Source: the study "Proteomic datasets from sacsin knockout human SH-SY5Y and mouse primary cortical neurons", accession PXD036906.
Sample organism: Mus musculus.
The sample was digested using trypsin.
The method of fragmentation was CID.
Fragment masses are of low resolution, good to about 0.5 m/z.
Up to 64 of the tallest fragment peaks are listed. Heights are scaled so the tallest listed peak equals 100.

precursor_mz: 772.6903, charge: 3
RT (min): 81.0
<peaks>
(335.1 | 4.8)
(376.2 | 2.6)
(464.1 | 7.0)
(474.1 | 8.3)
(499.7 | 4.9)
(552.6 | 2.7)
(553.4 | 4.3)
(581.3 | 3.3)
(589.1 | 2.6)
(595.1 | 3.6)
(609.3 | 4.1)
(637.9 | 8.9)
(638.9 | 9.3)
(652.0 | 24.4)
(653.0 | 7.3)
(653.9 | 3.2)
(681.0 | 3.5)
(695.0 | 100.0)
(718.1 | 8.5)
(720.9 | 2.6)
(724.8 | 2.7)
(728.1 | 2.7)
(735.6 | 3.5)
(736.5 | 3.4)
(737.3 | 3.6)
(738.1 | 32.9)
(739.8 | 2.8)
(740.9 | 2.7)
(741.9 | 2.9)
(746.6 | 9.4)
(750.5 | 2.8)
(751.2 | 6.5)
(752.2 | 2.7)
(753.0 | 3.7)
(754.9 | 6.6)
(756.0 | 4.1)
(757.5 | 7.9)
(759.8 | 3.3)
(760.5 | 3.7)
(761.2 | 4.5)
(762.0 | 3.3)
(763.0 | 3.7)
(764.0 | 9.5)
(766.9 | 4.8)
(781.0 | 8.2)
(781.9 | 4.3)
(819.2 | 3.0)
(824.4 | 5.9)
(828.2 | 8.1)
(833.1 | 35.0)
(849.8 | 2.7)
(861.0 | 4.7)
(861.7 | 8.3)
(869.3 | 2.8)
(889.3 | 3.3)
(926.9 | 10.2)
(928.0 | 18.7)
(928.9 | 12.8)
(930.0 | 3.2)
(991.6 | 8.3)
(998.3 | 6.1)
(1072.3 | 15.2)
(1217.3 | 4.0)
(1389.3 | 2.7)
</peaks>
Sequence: (tmt)-TH(ox)NSALEYNIFEGMEC(cam)R (likely)
Assignments: y2 (335.1), y3 (464.1), b7++ (499.7), y4 (595.1), b9++ (637.9), y5 (652.0), y5 13C (653.0), b10++ (695.0), b5-H2O (738.1), y6-H2O (763.0), y6-NH3 (764.0), y6 (781.0), y6 13C (781.9), b12++ (833.1), b13++ (861.7), b6 (869.3), b14++ (926.9), y7 (928.0), y7 13C (928.9), b15++ (991.6), b7 (998.3)